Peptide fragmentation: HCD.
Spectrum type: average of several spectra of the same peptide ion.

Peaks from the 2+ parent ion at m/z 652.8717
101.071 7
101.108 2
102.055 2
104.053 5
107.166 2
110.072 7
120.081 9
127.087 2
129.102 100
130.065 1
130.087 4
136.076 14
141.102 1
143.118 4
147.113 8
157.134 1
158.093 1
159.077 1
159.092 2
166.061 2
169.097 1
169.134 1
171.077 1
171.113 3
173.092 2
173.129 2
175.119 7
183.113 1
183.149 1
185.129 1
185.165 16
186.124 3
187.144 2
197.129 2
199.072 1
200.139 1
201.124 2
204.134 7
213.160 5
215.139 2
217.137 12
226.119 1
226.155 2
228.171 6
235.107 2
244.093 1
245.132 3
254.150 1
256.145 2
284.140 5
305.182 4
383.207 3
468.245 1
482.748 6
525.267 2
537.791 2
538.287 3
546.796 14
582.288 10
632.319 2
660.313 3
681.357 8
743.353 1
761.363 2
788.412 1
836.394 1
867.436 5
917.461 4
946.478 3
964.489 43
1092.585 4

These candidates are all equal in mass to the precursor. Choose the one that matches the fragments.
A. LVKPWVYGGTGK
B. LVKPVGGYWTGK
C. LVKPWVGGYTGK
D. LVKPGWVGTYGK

Result: C, LVKPWVGGYTGK.

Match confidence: almost certain
What each peak is:
ion	m/z
y1	147.113
y2	204.134
y3	305.182
y4	468.245
y5	525.267
y6	582.288
y7	681.357
y8	867.436
y9	964.489
y9++	482.748
y10	1092.585
y10++	546.796
b2	213.160
y1-H2O	129.102
y1-NH3	130.087
y2-H2O	186.124
y9-H2O	946.478
y10-H2O++	537.791
y10-NH3++	538.287
a2	185.165
int. TG	159.077
int. KP	226.155
int. VK	228.171
int. PW-CO	256.145
int. PW	284.140
int. PWV	383.207
int. PWVGGY	660.313
imm. K	101.108
imm. Y	136.076
imm. W	159.092